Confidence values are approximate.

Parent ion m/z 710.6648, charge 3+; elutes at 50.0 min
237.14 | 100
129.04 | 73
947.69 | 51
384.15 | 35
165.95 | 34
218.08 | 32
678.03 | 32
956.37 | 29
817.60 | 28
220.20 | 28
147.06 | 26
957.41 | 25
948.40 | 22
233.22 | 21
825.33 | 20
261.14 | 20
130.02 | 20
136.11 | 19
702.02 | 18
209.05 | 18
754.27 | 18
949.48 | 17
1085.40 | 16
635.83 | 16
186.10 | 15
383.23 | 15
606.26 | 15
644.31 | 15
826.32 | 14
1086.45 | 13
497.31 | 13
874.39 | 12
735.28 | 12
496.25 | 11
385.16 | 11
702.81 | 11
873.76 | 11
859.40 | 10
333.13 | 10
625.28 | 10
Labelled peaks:
y1	147.06
y2	218.08
y3	333.13
y4	496.25
y5	625.28
y6	754.27
y7	825.33
y8	956.37
y9	1085.40
y11++	635.83
y15++	874.39
y16++	947.69
y17+++	678.03
b2	237.14
b3	384.15
b4	497.31
b5	644.31
y1-H2O	129.04
a2	209.05
y14++ or b14++	817.60
b16-NH3++ or b16-H2O++	948.40
imm. Y	136.11
b3 iso1	385.16
y9 iso1	1086.45
Top hit: VHFLFTDGKEMAEEYDAK
P(correct): 99%
Elemental formula: C96H140N22O31S
Calculated monoisotopic mass: 2128.9776 Da
Error: -2.3 ppm
Share of listed intensity explained: 69%
Cleavages seen: 15 of 17
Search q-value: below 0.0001
Species: Xenopus laevis
Measured neutral mass: 2128.973 Da

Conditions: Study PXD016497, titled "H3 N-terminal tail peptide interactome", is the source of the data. Taxonomy: Xenopus laevis. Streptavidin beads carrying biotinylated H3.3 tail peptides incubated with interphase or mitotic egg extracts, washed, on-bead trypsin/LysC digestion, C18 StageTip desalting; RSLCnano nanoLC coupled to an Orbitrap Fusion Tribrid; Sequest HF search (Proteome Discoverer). Sample details: material: egg extract; extract: biotinylated H3.3 N-terminal tail peptide pull-down, streptavidin beads. Proteins were subjected to digestion with trypsin. Fragmented using HCD. MS2 resolution: low (0.5 m/z tolerance).